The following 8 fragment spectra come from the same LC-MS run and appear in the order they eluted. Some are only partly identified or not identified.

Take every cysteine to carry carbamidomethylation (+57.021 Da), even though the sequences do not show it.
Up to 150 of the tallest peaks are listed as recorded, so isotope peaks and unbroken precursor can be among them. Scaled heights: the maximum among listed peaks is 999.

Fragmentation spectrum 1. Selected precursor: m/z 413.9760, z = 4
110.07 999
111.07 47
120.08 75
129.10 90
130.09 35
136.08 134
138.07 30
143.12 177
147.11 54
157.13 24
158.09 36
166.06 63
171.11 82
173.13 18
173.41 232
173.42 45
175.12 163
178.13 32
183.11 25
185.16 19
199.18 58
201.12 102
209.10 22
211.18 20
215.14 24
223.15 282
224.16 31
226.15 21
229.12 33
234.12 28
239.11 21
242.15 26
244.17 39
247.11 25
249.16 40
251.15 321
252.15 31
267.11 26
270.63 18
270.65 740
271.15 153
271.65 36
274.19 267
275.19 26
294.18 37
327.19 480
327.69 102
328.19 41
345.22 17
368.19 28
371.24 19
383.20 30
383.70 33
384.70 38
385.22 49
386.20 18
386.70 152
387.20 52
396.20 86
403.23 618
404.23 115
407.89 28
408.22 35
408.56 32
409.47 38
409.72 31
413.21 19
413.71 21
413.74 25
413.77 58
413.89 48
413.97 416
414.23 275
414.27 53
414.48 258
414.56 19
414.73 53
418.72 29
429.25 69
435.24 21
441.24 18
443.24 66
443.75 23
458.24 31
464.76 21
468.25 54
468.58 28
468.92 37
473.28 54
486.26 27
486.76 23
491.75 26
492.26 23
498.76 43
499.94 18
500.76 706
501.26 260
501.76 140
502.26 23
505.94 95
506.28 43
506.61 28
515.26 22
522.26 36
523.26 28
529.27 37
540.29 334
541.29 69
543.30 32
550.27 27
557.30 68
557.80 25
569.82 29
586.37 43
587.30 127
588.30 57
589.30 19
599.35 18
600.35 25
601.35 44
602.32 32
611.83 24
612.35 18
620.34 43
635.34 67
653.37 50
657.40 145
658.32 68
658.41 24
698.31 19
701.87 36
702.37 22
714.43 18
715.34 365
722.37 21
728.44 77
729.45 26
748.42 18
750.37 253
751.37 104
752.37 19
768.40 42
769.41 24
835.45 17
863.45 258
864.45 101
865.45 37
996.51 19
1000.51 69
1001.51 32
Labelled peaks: imm H 110.07, imm H iso1 111.07, imm Y 136.08, y1-NH3+ 158.09, y1+ 175.12, DI-CO internal 201.12, a2+ 223.15, a2+ iso1 224.16, TK[Methyl]-H2O internal 226.15, DI internal 229.12, HE-CO internal 239.11, TK[Methyl] internal 244.17, b2+ 251.15, b2+ iso1 252.15, HE internal 267.11, y4++ 270.65, y4++ iso1 271.15, y4++ iso2 271.65, y2+ 274.19, y2+ iso1 275.19, y5++ 327.19, y5++ iso1 327.69, y5++ iso2 328.19, y6++ 384.70, y3-H2O+ 385.22, y3-NH3+ 386.20, b6++ 386.70, b6++ iso1 387.20, b3-H2O+ 396.20, y3+ 403.23, y3+ iso1 404.23, prec-H2O++++ 409.47, prec-NH3++++ 409.72, prec++++ 413.97, prec++++ iso1 414.23, prec++++ iso2 414.48, prec++++ iso3 414.73, y7++ 441.24, b7++ 443.24, b7++ iso1 443.75, y11+++ 468.25, y11+++ iso1 468.58, y11+++ iso2 468.92, K[Methyl]DID internal 486.26, b8-H2O++ 491.75, b8-H2O++ iso1 492.26, y8++ 498.76, b8++ 500.76, b8++ iso1 501.26, b8++ iso2 501.76, b8++ iso3 502.26, y12+++ 505.94, y12+++ iso1 506.28, y12+++ iso2 506.61, b4+ 515.26, YTK[Methyl]D internal 522.26, y4+ 540.29, y4+ iso1 541.29, b9++ 557.30, b9++ iso1 557.80, y9++ 569.82, y10++ 620.34, y5+ 653.37, y11++ 701.87, y11++ iso1 702.37, y6+ 768.40, y6+ iso1 769.41, y8+ 996.51, b8+ 1000.51, b8+ iso1 1001.51
Plausible peptides:
1. HLYTK[Methyl]DIDIHEVR (probable, 90%)

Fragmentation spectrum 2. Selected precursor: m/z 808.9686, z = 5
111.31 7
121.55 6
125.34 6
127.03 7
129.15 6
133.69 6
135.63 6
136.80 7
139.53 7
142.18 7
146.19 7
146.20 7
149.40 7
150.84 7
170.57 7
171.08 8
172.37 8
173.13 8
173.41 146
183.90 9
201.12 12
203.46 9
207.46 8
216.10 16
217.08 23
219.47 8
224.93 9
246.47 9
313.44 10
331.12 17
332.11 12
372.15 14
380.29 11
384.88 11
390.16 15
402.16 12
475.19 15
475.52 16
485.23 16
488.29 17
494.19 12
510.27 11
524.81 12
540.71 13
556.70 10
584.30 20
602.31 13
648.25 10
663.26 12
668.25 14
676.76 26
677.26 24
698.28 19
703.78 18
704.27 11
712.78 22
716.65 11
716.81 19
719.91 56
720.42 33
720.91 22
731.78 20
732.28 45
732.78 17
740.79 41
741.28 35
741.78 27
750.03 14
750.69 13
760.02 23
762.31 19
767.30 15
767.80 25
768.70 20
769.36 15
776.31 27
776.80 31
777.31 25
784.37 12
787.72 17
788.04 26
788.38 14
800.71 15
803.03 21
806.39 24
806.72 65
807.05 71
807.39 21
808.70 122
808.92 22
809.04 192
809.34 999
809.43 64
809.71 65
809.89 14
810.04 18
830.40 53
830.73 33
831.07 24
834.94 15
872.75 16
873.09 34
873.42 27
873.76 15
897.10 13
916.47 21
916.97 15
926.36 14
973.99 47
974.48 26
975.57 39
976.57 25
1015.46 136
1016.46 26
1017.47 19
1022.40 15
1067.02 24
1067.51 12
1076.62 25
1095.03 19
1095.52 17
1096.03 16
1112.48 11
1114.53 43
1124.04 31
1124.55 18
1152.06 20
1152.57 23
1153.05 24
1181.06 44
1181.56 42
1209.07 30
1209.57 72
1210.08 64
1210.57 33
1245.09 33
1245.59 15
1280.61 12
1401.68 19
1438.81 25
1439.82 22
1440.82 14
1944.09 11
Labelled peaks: y4+ 475.19, y18+++ 698.28, b21+++ 768.70, y6+ 776.31, y6+ iso1 777.31, b22+++ 806.39, b22+++ iso1 806.72, b22+++ iso2 807.05, b15++ 830.40, b18-NH3++ 1015.46, b22++ 1209.07, b22++ iso1 1209.57, b22++ iso2 1210.08, b22++ iso3 1210.57
Plausible peptides:
1. VMDRHHGTPMLLDGVKCVGAELEYDSEHSDWHGFD via the M+1 peak (unlikely, 20%)
2. PHPAHDRSPVETCSIPRTASDTDSSYCIPTAGMSPSR (unlikely, 5%)
3. none of these (likely, 75%)

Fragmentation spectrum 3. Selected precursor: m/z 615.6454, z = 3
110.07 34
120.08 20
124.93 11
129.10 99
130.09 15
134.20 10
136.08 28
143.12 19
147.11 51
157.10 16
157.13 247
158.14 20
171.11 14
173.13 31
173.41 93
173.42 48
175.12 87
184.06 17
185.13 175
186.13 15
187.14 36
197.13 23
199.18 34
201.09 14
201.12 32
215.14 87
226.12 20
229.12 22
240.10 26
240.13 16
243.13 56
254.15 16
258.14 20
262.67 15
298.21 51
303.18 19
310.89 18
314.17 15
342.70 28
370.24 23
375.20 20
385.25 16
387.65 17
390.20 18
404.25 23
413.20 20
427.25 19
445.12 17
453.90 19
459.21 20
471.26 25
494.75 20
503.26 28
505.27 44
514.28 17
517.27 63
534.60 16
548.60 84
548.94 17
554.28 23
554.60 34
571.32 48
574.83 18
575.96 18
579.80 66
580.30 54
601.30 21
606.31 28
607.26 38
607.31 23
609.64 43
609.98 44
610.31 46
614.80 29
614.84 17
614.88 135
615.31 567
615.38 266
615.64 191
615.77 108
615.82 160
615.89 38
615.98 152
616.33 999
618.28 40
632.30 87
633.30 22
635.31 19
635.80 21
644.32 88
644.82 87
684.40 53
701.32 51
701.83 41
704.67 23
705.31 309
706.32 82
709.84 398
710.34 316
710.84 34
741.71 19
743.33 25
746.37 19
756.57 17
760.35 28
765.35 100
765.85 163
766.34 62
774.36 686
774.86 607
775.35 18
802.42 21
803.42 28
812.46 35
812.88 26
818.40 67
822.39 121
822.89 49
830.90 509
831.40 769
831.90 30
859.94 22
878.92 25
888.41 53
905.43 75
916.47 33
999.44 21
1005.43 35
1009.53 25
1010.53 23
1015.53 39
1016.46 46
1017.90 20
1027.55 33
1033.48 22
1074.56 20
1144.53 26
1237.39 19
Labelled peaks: a2+ 157.13, a2+ iso1 158.14, y1+ 175.12, b2+ 185.13, b2+ iso1 186.13, IE-CO internal 215.14, IE internal 243.13, b3+ 298.21, b4+ 427.25, y4+ 517.27, y9++ 579.80, y9++ iso1 580.30, prec-H2O+++ 609.64, prec+++ 615.64, y5+ 632.30, y5+ iso1 633.30, y10-H2O++ 635.31, y10-NH3++ 635.80, y10++ 644.32, y10++ iso1 644.82, y11-NH3++ 701.32, y11-NH3++ iso1 701.83, y11++ 709.84, y11++ iso1 710.34, y11++ iso2 710.84, y6-NH3+ 743.33, y6+ 760.35, y12-H2O++ 765.35, y12-NH3++ 765.85, y12-NH3++ iso1 766.34, y12++ 774.36, y12++ iso1 774.86, y12++ iso2 775.35, y13-NH3++ 822.39, y13-NH3++ iso1 822.89, y13++ 830.90, y13++ iso1 831.40, y13++ iso2 831.90, y7+ 888.41, y8-NH3+ 999.44, y8+ 1016.46
Plausible peptides:
1. ALIEMEK[Methyl]QQQDQVDR (probable, 90%)

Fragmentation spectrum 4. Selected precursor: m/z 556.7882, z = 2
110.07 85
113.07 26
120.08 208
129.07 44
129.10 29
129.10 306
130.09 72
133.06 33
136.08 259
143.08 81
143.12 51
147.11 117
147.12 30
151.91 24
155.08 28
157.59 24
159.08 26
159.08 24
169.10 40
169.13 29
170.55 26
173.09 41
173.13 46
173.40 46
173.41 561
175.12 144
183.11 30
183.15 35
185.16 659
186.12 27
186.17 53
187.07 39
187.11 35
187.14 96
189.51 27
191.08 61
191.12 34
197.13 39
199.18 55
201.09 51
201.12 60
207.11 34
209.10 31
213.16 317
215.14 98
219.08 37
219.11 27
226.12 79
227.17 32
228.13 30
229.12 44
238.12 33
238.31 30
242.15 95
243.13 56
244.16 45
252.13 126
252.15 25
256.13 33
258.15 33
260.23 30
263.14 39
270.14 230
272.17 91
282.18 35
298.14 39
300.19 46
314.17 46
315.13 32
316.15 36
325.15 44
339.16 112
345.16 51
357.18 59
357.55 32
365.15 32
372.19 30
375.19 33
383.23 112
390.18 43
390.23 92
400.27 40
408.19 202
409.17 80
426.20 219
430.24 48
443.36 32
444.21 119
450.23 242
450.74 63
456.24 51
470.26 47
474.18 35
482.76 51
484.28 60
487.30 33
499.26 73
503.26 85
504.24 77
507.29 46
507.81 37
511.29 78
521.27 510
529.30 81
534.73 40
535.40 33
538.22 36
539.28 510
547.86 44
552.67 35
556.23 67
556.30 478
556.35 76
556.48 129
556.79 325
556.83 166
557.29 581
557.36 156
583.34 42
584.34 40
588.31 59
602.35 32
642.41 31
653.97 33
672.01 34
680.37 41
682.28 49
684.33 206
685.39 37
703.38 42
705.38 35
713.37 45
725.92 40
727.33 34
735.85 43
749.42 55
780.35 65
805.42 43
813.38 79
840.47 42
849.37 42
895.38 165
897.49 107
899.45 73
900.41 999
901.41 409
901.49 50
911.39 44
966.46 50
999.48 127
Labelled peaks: y1-H2O+ 129.10, y1-NH3+ 130.09, imm Y 136.08, y1+ 147.11, a2+ 185.16, a2+ iso1 186.17, b2+ 213.16, y4-H2O++ 252.13, b3-H2O+ 282.18, VSE-H2O internal 298.14, b3+ 300.19, VSE internal 316.15, y3+ 390.23, y4-H2O+ 503.26, y4-NH3+ 504.24, y4+ 521.27, y5+ 684.33, y6+ 813.38, y7+ 900.41, y7+ iso1 901.41, b8+ 966.46, y8+ 999.48
Plausible peptides:
1. LVSEYMSK[Formyl]K (probable, 90%)

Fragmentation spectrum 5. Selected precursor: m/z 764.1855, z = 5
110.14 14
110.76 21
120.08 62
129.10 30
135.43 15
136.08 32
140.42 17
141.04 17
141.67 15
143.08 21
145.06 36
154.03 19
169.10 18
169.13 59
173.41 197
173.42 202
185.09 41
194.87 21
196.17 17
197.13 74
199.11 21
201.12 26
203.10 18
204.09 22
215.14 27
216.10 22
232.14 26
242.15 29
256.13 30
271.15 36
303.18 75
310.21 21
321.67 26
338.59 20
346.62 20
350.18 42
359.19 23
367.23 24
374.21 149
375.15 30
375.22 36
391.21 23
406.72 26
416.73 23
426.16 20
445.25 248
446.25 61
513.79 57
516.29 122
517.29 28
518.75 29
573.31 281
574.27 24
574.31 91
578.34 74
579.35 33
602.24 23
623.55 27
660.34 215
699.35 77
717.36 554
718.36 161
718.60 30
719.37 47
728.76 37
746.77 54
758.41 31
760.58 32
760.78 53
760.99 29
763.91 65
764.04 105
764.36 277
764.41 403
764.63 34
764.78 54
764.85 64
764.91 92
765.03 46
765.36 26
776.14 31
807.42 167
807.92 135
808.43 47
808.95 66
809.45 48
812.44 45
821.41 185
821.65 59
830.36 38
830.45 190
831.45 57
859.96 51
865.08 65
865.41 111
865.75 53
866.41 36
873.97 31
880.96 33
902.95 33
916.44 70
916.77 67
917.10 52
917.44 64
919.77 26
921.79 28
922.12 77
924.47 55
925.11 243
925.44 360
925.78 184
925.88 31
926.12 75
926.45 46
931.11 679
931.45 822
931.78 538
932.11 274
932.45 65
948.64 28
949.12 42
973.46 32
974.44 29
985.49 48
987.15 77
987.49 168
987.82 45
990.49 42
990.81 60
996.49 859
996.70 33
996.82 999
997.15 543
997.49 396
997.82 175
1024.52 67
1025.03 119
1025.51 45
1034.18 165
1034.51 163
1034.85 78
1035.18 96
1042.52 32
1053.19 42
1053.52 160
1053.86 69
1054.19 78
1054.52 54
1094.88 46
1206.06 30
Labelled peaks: imm F 120.08, AA internal 143.08, GS internal 145.06, PA internal 169.10, PV-CO internal 169.13, PV internal 197.13, PT internal 199.11, TN internal 216.10, y2+ 232.14, b2+ 271.15, y3+ 303.18, PVL internal 310.21, y8-H2O++ 321.67, y9-H2O++ 350.18, y9++ 359.19, PVLG internal 367.23, y4+ 374.21, y4+ iso1 375.22, y10-H2O++ 406.72, y5+ 445.25, y5+ iso1 446.25, y12++ 513.79, y6+ 516.29, y6+ iso1 517.29, y7+ 573.31, y7+ iso1 574.31, b5+ 578.34, b5+ iso1 579.35, y8+ 660.34, y9-H2O+ 699.35, y9+ 717.36, y9+ iso1 718.36, y9+ iso2 719.37, prec-H2O^5 760.58, prec-NH3^5 760.78, b16++ 807.42, b16++ iso1 807.92, b16++ iso2 808.43, y10-H2O+ 812.44, y10+ 830.45, y10+ iso1 831.45, b24+++ 865.08, b24+++ iso1 865.41, b24+++ iso2 865.75, b17++ 880.96, b18++ 924.47, b26+++ 931.11, b26+++ iso1 931.45, b26+++ iso2 931.78, b26+++ iso3 932.11, y20++ 985.49, b28+++ 996.49, b28+++ iso1 996.82, b28+++ iso2 997.15, b28+++ iso3 997.49, b20++ 1025.51, b29+++ 1034.18, b29+++ iso1 1034.51, b29+++ iso2 1034.85, b29+++ iso3 1035.18, b30+++ 1053.19
Plausible peptides:
1. NRPPLPAGTNSK[Methyl]GPPDFSSDEEREPTPVLGSGAAAAGR (unlikely, 30%)
2. none of these (likely, 70%)

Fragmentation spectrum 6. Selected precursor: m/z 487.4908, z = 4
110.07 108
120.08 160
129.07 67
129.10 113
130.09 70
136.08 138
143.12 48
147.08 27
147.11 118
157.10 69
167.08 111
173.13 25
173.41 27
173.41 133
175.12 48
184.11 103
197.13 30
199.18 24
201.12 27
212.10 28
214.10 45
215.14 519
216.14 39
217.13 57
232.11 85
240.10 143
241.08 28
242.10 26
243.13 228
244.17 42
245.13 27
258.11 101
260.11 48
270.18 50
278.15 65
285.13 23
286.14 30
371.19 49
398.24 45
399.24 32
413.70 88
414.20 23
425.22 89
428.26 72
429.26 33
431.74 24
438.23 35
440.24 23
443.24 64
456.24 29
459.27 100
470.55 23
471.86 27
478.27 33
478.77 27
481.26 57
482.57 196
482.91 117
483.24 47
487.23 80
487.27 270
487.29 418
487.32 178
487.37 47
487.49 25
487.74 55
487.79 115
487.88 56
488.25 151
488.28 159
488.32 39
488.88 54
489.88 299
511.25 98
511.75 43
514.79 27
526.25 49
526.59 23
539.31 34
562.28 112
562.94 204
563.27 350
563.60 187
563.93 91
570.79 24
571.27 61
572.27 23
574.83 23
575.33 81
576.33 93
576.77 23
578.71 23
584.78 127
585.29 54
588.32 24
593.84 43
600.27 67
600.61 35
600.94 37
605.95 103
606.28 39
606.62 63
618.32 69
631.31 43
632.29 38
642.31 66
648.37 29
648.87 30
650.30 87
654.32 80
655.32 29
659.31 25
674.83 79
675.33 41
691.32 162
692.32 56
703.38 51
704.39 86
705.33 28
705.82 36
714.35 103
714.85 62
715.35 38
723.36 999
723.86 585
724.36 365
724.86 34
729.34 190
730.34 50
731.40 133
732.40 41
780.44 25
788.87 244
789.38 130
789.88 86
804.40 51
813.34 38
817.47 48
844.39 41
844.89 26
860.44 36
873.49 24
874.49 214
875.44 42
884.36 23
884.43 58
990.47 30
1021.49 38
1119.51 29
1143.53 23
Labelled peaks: imm H 110.07, imm F 120.08, y1-H2O+ 129.10, y1-NH3+ 130.09, y1+ 147.11, a2+ 215.14, a2+ iso1 216.14, QM-CO internal 232.11, EQ-H2O internal 240.10, b2+ 243.13, EQ internal 258.11, QM internal 260.11, y2+ 278.15, HF internal 285.13, b3+ 371.19, y3+ 425.22, y7++ 438.23, PSK[Methyl]E internal 456.24, y12+++ 482.57, y12+++ iso1 482.91, y12+++ iso2 483.24, prec++++ 487.49, prec++++ iso1 487.74, y13+++ 526.25, y13+++ iso1 526.59, y4+ 562.28, b10-H2O++ 563.27, PSK[Methyl]ED internal 571.27, PSK[Methyl]ED internal iso1 572.27, y10++ 631.31, PSK[Methyl]EDA internal 642.31, y11++ 674.83, y11++ iso1 675.33, y5+ 691.32, y5+ iso1 692.32, y12-H2O++ 714.35, y12-H2O++ iso1 714.85, y12-H2O++ iso2 715.35, y12++ 723.36, y12++ iso1 723.86, y12++ iso2 724.36, y12++ iso3 724.86, y13++ 788.87, y13++ iso1 789.38, y13++ iso2 789.88, y6+ 804.40, y14-NH3++ 844.39, y14-NH3++ iso1 844.89, y7+ 875.44, y8+ 990.47, y9+ 1119.51, b10+ 1143.53
Plausible peptides:
1. LEQMPSK[Methyl]EDAIEHFMK (probable, 85%)
2. none of these (unlikely, 15%)

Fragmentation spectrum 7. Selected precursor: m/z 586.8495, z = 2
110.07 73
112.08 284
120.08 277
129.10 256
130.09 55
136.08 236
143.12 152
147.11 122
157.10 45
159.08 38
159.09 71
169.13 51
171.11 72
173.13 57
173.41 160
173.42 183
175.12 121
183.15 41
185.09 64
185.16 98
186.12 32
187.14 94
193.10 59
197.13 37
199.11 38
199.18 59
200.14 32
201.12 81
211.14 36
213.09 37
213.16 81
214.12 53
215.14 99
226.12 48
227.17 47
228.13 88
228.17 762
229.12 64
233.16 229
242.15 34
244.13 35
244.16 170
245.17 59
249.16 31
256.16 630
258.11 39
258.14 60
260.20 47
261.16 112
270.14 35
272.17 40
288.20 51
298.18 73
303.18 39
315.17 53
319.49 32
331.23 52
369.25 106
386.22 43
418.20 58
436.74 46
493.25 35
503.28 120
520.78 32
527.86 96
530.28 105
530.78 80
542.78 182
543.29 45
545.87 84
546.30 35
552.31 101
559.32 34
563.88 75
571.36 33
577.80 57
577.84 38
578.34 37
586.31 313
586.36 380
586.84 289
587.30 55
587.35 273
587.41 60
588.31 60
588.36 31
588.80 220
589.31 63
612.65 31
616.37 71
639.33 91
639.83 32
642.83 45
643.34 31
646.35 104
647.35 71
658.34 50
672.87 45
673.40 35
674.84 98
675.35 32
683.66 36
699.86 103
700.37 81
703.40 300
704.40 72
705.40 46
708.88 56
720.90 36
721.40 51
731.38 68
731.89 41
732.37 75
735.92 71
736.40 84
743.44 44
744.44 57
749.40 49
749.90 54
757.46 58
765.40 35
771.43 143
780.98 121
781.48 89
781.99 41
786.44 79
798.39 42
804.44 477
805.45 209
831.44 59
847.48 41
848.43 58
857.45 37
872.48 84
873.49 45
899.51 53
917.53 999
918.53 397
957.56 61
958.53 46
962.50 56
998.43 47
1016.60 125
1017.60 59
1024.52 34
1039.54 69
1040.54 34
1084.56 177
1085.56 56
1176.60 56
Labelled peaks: a1+ 129.10, y1-NH3+ 130.09, y1+ 147.11, a2+ 228.17, b2+ 256.16, SLG internal 258.14, y2+ 260.20, y3+ 331.23, b3+ 369.25, y5+ 503.28, prec-H2O++ 577.84, prec-H2O++ iso1 578.34, prec++ 586.84, prec++ iso1 587.35, y6+ 616.37, y7+ 703.40, y7+ iso1 704.40, y7+ iso2 705.40, y8-H2O+ 786.44, y8+ 804.44, y8+ iso1 805.45, y9-H2O+ 899.51, y9+ 917.53, y9+ iso1 918.53, y10+ 1016.60, y10+ iso1 1017.60
Plausible peptides:
1. K[Formyl]VLTSLGDAIK (probable, 90%)

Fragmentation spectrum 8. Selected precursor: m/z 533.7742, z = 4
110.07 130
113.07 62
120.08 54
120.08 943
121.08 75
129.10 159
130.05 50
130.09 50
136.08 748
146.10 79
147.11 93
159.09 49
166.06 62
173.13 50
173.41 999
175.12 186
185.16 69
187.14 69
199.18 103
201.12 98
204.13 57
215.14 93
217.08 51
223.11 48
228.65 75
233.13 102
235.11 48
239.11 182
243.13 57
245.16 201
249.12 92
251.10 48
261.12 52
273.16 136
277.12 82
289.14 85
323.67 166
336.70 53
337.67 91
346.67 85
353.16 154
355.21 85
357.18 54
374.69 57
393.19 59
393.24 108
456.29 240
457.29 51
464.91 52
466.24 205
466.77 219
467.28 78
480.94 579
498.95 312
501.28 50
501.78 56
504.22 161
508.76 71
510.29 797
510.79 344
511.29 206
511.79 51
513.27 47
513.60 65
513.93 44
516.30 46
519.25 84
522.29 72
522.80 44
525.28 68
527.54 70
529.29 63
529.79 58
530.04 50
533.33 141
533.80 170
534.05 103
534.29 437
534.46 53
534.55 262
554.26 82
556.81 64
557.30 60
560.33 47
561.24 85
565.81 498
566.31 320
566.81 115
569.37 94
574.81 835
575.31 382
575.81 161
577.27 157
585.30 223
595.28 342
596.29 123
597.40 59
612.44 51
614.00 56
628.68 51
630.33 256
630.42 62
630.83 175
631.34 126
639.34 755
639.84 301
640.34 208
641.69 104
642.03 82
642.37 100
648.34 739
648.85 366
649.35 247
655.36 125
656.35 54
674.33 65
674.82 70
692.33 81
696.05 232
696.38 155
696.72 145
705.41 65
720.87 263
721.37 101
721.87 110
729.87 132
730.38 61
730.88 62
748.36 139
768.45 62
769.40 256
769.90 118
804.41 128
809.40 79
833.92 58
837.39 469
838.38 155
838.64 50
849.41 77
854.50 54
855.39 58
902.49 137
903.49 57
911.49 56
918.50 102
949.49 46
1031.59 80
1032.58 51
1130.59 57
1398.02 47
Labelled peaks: imm H 110.07, imm F 120.08, imm F iso1 121.08, imm Y 136.08, y1+ 175.12, LE-CO internal 215.14, PY-CO internal 233.13, SF internal 235.11, b2+ 239.11, LE internal 243.13, PY internal 261.12, b5-H2O++ 289.14, y5++ 336.70, b6-H2O++ 337.67, b6++ 346.67, b3+ 353.16, NLE internal 357.18, y6++ 393.24, b4+ 466.24, y7++ 466.77, y7++ iso1 467.28, y8-H2O++ 501.28, y8-NH3++ 501.78, y8++ 510.29, y8++ iso1 510.79, y8++ iso2 511.29, y8++ iso3 511.79, y12+++ 513.27, y12+++ iso1 513.60, y12+++ iso2 513.93, y9-H2O++ 556.81, y9-H2O++ iso1 557.30, y9++ 565.81, y9++ iso1 566.31, y9++ iso2 566.81, b5-H2O+ 577.27, b5+ 595.28, b5+ iso1 596.29, y10-H2O++ 630.33, y10-H2O++ iso1 630.83, y10-H2O++ iso2 631.34, y10++ 639.34, y10++ iso1 639.84, y10++ iso2 640.34, y5-NH3+ 655.36, b6+ 692.33, y11++ 720.87, y11++ iso1 721.37, y11++ iso2 721.87, y6-NH3+ 768.45, y12++ 769.40, y12++ iso1 769.90, y13++ 833.92, b7-H2O+ 837.39, b7-H2O+ iso1 838.38, b7+ 855.39
Plausible peptides:
1. THNLEPYFE[Dehydrated]SFINNLRR (likely, 75%)
2. THNLEPYFES[Dehydrated]FINNLRR (unlikely, 15%)
3. none of these (unlikely, 10%)

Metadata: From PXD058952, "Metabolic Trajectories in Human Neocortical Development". Taxon: Homo sapiens. The protease used was trypsin. MS2 spectra: HCD, acquired on Orbitrap Fusion.